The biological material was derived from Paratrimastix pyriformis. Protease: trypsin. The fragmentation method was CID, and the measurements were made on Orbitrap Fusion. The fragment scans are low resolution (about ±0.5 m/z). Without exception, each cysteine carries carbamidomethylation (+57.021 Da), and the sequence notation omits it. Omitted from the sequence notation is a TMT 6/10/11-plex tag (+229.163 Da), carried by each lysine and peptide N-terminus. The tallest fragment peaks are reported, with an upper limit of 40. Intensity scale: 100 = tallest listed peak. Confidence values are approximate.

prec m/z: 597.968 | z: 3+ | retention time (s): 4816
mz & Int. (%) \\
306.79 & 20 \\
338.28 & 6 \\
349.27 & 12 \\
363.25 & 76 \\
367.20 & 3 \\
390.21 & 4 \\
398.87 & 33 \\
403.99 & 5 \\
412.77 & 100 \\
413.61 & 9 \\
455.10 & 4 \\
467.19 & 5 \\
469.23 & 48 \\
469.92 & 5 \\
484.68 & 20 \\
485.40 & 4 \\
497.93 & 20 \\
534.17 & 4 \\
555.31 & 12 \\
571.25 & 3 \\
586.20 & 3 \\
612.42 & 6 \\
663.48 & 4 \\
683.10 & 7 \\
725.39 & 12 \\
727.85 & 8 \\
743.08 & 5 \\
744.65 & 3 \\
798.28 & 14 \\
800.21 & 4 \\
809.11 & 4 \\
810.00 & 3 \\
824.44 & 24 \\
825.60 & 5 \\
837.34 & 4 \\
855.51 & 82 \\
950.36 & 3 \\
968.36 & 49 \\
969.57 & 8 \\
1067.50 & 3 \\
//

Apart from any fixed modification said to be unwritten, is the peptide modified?
No.

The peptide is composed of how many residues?
Number of residues: 13.

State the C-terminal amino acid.
Arginine, i.e. R.

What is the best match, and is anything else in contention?
HMNLVLGDSEEYR - confident, 99%

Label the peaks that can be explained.
338.28 is y2; 467.19 is y3; 683.10 is y5; 798.28 is y6; 855.51 is y7; 968.36 is y8; 484.68 is y8^2; 1067.50 is y9; 534.17 is y9^2; 367.20 is b1; 612.42 is b3; 306.79 is b3^2; 725.39 is b4; 363.25 is b4^2; 824.44 is b5; 412.77 is b5^2; 469.23 is b6^2; 497.93 is b7^2; 555.31 is b8^2; 663.48 is b10^2; 727.85 is b11^2; 837.34 is y7-H2O; 950.36 is y8-H2O; 825.60 is b5 M+1